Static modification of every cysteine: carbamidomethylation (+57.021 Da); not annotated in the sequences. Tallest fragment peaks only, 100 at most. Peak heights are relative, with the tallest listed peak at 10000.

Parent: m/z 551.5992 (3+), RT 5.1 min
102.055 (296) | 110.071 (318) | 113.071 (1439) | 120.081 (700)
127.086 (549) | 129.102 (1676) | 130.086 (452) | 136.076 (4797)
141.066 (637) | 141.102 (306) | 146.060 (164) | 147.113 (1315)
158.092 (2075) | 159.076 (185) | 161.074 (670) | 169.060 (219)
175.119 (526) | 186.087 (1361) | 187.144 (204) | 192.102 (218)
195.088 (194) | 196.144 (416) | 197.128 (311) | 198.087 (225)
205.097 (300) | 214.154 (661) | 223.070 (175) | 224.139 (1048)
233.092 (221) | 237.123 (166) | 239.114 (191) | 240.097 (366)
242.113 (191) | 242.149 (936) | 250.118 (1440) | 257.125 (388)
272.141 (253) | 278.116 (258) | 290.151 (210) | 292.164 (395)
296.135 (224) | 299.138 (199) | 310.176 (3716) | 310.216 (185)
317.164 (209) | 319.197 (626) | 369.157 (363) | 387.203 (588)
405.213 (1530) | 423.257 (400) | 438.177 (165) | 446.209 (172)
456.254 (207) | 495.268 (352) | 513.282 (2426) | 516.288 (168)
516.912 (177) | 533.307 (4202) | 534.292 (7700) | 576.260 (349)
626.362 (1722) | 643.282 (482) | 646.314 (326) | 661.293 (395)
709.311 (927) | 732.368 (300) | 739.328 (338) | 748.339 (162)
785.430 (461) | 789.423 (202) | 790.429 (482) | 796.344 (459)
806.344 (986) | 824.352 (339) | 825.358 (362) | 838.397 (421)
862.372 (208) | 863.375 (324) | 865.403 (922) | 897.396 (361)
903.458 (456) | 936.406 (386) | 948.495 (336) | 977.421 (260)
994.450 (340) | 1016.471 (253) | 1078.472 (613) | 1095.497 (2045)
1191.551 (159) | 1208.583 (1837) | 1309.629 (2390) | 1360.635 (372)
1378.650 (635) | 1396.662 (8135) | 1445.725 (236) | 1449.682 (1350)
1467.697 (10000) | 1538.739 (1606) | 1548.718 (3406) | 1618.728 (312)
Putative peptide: NAASTLTERPCYNR
Probability: 99%
Molecular formula: C67H109N23O24S
Precursor mass error: +1.3 ppm
Share of listed intensity explained: 44%
Stretches of unproven order: P10-N13
Fragment matches:
102.055,imm(E)
136.076,imm(Y)
141.066,internal-AS-H2O
158.092,a2
159.076,internal-AS
169.060,b2-NH3
175.119,y1
186.087,b2
239.114,b3-H2O
240.097,b3-NH3
257.125,b3
646.314,y10-H2O++
709.311,y5
865.403,y6
977.421,y7-NH3
994.450,y7
1078.472,y8-NH3
1095.497,y8
1191.551,y9-NH3
1208.583,y9
1309.629,y10
1378.650,y11-H2O
1396.662,y11
1449.682,y12-H2O
1467.697,y12
1538.739,y13

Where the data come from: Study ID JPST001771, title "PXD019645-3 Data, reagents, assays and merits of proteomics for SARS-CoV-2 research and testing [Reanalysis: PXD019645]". Sample details: material: cells. The digesting enzyme was trypsin. Spectrometer: Orbitrap Fusion Lumos.